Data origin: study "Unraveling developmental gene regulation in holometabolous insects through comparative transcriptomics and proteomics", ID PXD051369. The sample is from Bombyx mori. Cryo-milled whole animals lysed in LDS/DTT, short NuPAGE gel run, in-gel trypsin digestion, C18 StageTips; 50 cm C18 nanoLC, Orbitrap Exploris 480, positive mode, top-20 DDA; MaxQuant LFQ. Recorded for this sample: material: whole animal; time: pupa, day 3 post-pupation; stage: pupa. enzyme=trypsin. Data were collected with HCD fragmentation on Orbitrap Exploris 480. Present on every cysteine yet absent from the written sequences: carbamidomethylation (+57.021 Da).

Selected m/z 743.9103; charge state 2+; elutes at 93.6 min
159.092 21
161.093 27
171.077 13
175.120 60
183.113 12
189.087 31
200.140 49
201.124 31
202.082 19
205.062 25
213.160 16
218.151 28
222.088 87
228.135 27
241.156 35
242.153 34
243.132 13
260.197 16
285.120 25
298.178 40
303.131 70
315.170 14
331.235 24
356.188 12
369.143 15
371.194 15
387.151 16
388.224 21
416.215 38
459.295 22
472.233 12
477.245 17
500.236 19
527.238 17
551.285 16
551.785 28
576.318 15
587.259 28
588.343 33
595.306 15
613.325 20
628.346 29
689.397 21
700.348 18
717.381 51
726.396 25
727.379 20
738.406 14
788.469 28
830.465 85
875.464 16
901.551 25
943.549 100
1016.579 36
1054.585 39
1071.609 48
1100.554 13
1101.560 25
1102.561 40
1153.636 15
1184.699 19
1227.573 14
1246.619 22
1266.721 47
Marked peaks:
161.093: a2
171.077: b2-H2O
189.087: b2
200.140: y2-H2O
201.124: y2-NH3
218.151: y2
285.120: b3-H2O
303.131: b3
315.170: SNL internal
331.235: y3
369.143: EEQ-H2O internal
371.194: EQL internal
387.151: EEQ internal
416.215: b4
459.295: y4
500.236: LEEQ internal
588.343: y5
700.348: y6-NH3
717.381: y6
830.465: y7
943.549: y8
1054.585: y9-NH3
1071.609: y9
1184.699: y10
Call: TSNLQLLEEQLAK
Match probability: 99%
Competing matches: none
Modified residues: none | Chemical formula: C64H111N17O23 | Precursor error: +1.5 ppm | Matched intensity: 45% | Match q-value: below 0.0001 | Observed mass: 1485.806 Da